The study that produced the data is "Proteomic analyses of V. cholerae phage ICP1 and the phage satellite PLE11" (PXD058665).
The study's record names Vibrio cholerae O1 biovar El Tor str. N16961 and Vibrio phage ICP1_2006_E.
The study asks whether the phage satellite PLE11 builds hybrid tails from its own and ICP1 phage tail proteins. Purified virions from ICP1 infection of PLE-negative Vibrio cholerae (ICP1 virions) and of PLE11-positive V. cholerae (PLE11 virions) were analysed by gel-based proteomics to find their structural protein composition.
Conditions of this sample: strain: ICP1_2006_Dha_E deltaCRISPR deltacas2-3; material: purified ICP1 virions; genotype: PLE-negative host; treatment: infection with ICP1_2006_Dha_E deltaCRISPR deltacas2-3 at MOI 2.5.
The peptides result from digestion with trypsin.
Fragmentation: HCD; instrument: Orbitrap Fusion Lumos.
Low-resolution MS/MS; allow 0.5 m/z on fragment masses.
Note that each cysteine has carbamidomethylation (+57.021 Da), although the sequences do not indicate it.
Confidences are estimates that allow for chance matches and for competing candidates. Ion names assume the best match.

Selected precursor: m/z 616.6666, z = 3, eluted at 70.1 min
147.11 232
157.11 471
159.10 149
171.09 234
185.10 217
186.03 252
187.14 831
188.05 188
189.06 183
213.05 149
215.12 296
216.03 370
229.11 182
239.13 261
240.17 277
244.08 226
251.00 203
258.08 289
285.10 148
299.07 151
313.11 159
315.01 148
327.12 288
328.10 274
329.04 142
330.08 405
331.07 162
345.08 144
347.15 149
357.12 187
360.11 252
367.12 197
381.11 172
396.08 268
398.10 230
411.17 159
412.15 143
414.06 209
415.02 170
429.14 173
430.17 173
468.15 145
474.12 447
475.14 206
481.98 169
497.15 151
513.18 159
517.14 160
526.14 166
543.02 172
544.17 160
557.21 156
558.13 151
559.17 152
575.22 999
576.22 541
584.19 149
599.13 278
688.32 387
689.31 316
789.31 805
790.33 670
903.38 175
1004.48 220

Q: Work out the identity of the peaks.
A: 147.11 -> y_1; 157.11 -> b_2; 229.11 -> y_2-NH3; 258.08 -> b_3; 327.12 -> b_4-H2O; 345.08 -> b_4; 360.11 -> y_3; 414.06 -> b_5-H2O or b_9-H2O^2; 474.12 -> y_4; 513.18 -> b_6-H2O; 557.21 -> y_5-H2O; 575.22 -> y_5; 584.19 -> b_7-H2O; 688.32 -> y_6; 789.31 -> y_7

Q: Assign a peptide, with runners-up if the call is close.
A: GVTSSVANETITITNNVK
Confidence in the match: 99%

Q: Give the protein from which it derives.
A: Putative baseplate component (ORF73, F1D195, Vibrio phage), residues 185 to 202.

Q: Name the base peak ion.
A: The identity of the m/z 575.22 peak is y_5: the last 5 residues (TNNVK), charge 1+.

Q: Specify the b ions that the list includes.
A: b2, b3 and b4.